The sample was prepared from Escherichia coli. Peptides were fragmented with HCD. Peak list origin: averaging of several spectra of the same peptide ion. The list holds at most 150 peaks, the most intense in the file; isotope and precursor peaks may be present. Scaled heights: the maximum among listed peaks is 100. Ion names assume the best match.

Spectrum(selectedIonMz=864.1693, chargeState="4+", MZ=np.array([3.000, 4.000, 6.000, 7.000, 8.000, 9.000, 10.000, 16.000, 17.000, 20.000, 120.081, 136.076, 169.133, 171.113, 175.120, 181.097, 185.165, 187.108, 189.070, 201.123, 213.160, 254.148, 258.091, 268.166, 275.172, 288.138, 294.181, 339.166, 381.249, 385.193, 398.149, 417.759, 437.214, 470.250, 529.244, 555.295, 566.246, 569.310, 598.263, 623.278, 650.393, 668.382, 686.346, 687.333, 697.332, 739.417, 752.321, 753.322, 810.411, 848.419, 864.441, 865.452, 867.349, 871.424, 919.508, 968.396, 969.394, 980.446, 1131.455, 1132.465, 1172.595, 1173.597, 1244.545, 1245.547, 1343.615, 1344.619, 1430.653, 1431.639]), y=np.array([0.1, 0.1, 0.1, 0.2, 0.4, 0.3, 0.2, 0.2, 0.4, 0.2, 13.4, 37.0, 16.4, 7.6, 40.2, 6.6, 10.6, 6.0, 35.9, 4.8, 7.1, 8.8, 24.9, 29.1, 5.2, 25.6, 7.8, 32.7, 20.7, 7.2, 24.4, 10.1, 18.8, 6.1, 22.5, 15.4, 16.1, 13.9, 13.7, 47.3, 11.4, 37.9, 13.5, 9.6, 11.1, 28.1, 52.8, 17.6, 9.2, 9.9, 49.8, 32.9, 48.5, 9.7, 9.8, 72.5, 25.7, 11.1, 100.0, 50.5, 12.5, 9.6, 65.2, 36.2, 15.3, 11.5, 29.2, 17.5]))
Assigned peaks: 175.12 y1 | 437.21 y3 | 623.28 y5 | 752.32 y6 | 867.35 y7 | 968.40 y8 | 1131.46 y9 | 1244.55 y10 | 1343.62 y11 | 1430.65 y12 | 189.07 b2 | 288.14 b3 | 385.19 b4 | 555.30 b6 | 668.38 b7 | 739.42 b8 | 919.51 b10-H2O | 171.11 internal-VA | 185.17 internal-VI-CO | 187.11 internal-SV | 201.12 internal-LS | 213.16 internal-VI | 254.15 internal-GVP | 258.09 internal-PC(cam) | 268.17 internal-PVA | 381.25 internal-PVAI | 529.24 internal-PC(cam)SAL | 120.08 F immonium | 136.08 Y immonium | 753.32 y6 isotope | 969.39 y8 isotope | 1132.47 y9 isotope | 1245.55 y10 isotope | 1344.62 y11 isotope | 1431.64 y12 isotope
Proposed sequence: MGVPVAIAPTIASTDAPC(cam)SALSVIYTDEGEFDR, 99%
Mods: carbamidomethylation on C18 | Chemical formula: C150H237N37O52S2 | Bond coverage: 16 of 32 | Source protein: Glycerol dehydrogenase (gldA, P0A9S5) | Position in protein: 107-139 | Protein's organism: Escherichia coli | Order taken from the database: M1-G2, V5-A6, P9-L21, G29-E30, F31-D32